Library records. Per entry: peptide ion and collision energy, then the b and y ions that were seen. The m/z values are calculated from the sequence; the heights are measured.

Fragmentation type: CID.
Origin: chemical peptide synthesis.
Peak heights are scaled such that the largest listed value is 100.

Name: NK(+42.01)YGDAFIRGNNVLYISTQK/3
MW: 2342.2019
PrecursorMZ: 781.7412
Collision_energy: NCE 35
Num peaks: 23
285.156 8 b2
448.219 5 b3
463.251 2 y4
576.335 3 y5
620.267 2 b5
696.836 5 b12 2+
739.398 7 y6
746.371 5 b13 2+
753.425 7 y13 2+
802.913 1 b14 2+
826.960 5 y14 2+
852.483 9 y7
862.478 10 y15 2+
884.444 2 b15 2+
919.992 4 y16 2+
940.986 2 b16 2+
948.502 38 y17 2+
951.551 3 y8
984.502 2 b17 2+
1030.034 100 y18 2+
1035.026 3 b18 2+
1065.594 1 y9
1099.055 1 b19 2+

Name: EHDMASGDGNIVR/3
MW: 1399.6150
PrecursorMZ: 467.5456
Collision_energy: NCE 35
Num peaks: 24
175.119 32 y1
274.187 100 y2
279.672 14 y5 2+
292.610 9 b5 2+
336.126 23 b6 2+
337.185 18 y6 2+
364.637 18 b7 2+
365.696 36 y7 2+
387.271 59 y3
409.212 41 y8 2+
422.151 73 b8 2+
450.661 45 b9 2+
501.314 32 y4
507.683 36 b10 2+
513.176 9 b4
558.336 55 y5
564.225 59 b11 2+
584.213 50 b5
613.759 41 b12 2+
671.245 36 b6
673.363 18 y6
728.267 14 b7
730.384 14 y7
843.294 9 b8

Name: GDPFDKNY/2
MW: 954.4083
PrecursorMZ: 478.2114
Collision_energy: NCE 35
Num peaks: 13
173.056 1 b2
182.081 6 y1
296.124 2 y2
387.674 1 b7 2+
392.187 100 y6 2+
417.177 1 b4
424.219 4 y3
449.701 3 y7 2+
539.246 2 y4
660.299 2 b6
686.314 2 y5
774.342 5 b7
783.367 4 y6

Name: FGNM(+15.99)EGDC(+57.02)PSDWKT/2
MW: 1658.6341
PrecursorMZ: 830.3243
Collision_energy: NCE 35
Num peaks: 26
248.160 8 y2
319.140 5 b3
434.240 38 y3
466.175 8 b4
533.219 1 y9 2+
549.267 12 y4
595.218 11 b5
597.740 2 y10 2+
636.299 7 y5
652.240 3 b6
671.258 5 y11 2+
728.279 18 y12 2+
733.352 100 y6
756.790 7 y13 2+
767.266 52 b7
770.795 17 b13 2+
893.382 60 y7
927.297 31 b8
1008.409 11 y8
1024.350 3 b9
1065.431 44 y9
1111.382 8 b10
1194.473 24 y10
1226.409 92 b11
1341.509 6 y11
1412.488 40 b12

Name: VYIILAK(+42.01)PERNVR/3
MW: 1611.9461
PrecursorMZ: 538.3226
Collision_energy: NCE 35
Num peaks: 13
263.139 18 b2
376.223 11 b3
385.717 12 y6 2+
470.770 13 y7 2+
489.307 10 b4
506.288 39 y8 2+
562.830 22 y9 2+
602.391 9 b5
619.372 52 y10 2+
673.428 5 b6
675.914 100 y11 2+
757.446 4 y12 2+
843.534 4 b7

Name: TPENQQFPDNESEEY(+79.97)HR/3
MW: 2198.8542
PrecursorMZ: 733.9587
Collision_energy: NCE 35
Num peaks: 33
278.107 2 y3 2+
312.178 5 y2
328.150 7 b3
342.629 3 y4 2+
407.150 3 y5 2+
442.193 13 b4
450.666 24 y6 2+
515.187 6 y7 2+
555.208 30 y3
570.252 12 b5
572.209 28 y8 2+
629.722 15 y9 2+
678.249 100 y10 2+
684.250 36 y4
698.310 45 b6
751.783 48 y11 2+
813.293 5 y5
815.812 2 y12 2+
845.379 30 b7
879.841 3 y13 2+
900.325 43 y6
936.863 31 y14 2+
942.432 8 b8
1001.384 6 y15 2+
1013.379 2 b16 2+
1029.367 5 y7
1049.911 7 y16 2+
1057.458 20 b9
1143.410 4 y8
1171.501 1 b10
1258.437 4 y9
1300.544 6 b11
1355.490 7 y10

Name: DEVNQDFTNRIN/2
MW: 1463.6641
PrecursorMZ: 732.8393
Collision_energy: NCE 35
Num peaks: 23
245.077 4 b2
246.145 3 y2
344.145 4 b3
458.188 1 b4
504.249 2 y8 2+
516.289 10 y4
586.247 7 b5
610.271 32 b10 2+
610.805 32 y10 2+
617.337 26 y5
666.813 100 b11 2+
675.326 4 y11 2+
701.274 19 b6
764.405 9 y6
848.342 14 b7
879.432 16 y7
949.390 4 b8
1007.490 6 y8
1063.433 3 b9
1121.533 14 y9
1219.534 19 b10
1220.602 11 y10
1332.618 6 b11

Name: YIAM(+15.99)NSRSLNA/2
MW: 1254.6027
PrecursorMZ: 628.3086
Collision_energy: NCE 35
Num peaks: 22
204.098 7 y2
277.155 9 b2
348.192 4 b3
404.214 3 y4
426.705 3 b7 2+
454.716 3 y8 2+
470.221 2 b8 2+
490.235 21 y9 2+
495.227 6 b4
526.763 3 b9 2+
546.777 3 y10 2+
560.315 9 y5
583.785 100 b10 2+
609.270 5 b5
647.347 5 y6
696.302 3 b6
761.390 11 y7
852.403 12 b7
908.425 7 y8
939.435 5 b8
979.463 34 y9
1052.519 31 b9

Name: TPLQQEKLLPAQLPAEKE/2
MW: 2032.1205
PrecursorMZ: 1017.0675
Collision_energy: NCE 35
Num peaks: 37
405.198 2 y3
440.250 3 b4
476.235 1 y4
568.309 3 b5
573.288 43 y5
574.837 2 b10 2+
610.356 2 b11 2+
668.895 1 y12 2+
686.372 11 y6
697.352 8 b6
730.927 1 b13 2+
779.454 1 b14 2+
797.446 4 y14 2+
814.430 3 y7
814.972 3 b15 2+
825.446 8 b7
861.475 13 y15 2+
879.493 4 b16 2+
885.468 4 y8
918.017 16 y16 2+
938.531 16 b8
943.541 7 b17 2+
966.544 7 y17 2+
982.520 100 y9
1051.615 66 b9
1095.604 22 y10
1148.667 2 b10
1208.688 11 y11
1219.704 5 b11
1336.783 11 y12
1347.763 10 b12
1460.847 38 b13
1465.826 6 y13
1593.885 3 y14
1628.937 1 b15
1721.943 1 y15
1757.980 4 b16

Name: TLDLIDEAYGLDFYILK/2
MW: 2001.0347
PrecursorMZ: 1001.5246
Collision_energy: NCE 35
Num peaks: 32
330.166 10 b3
373.281 6 y3
443.250 7 b4
484.776 2 y8 2+
536.344 10 y4
556.334 11 b5
566.308 4 y9 2+
601.826 6 y10 2+
666.348 6 y11 2+
671.361 10 b6
683.413 21 y5
780.403 5 y13 2+
798.440 50 y6
800.404 10 b7
871.441 28 b8
911.524 11 y7
951.001 11 y16 2+
968.545 100 y8
1034.504 26 b9
1091.526 5 b10
1131.609 54 y9
1202.646 25 y10
1204.610 13 b11
1319.637 7 b12
1331.688 14 y11
1446.715 40 y12
1466.705 14 b13
1559.799 8 y13
1629.768 5 b14
1742.852 13 b15
1787.910 3 y15
1855.936 4 b16

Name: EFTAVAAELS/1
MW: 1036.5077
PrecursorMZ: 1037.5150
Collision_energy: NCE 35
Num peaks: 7
490.251 1 y5
548.271 3 b5
589.319 2 y6
619.309 4 b6
690.346 8 b7
819.388 29 b8
932.472 100 b9

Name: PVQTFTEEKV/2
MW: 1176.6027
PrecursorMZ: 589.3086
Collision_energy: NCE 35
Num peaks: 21
197.128 19 b2
246.181 8 y2
325.187 35 b3
375.224 17 y3
376.695 4 y6 2+
426.235 11 b4
427.219 3 y7 2+
491.248 7 y8 2+
504.266 13 y4
530.769 9 b9 2+
540.782 5 y9 2+
573.303 17 b5
605.314 23 y5
674.351 10 b6
752.383 26 y6
803.393 17 b7
853.430 58 y7
932.436 38 b8
981.489 100 y8
1060.531 7 b9
1080.557 9 y9

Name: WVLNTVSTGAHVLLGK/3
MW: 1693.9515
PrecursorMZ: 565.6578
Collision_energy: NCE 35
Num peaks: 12
286.155 9 b2
399.239 2 b3
448.272 2 y9 2+
491.788 8 y10 2+
541.322 6 y11 2+
591.846 4 y12 2+
648.867 16 y13 2+
705.409 100 y14 2+
754.943 11 y15 2+
794.488 2 y8
895.536 1 y9
982.568 3 y10

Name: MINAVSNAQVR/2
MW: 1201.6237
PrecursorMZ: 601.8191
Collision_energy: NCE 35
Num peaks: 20
175.119 2 y1
245.132 6 b2
274.187 7 y2
359.175 9 b3
402.246 13 y3
430.212 19 b4
473.283 9 y4
479.757 12 y9 2+
529.280 29 b5
536.299 5 y10 2+
587.326 15 y5
616.312 4 b6
674.358 100 y6
730.355 2 b7
773.426 41 y7
801.392 4 b8
844.464 11 y8
929.451 3 b9
958.506 29 y9
1028.519 7 b10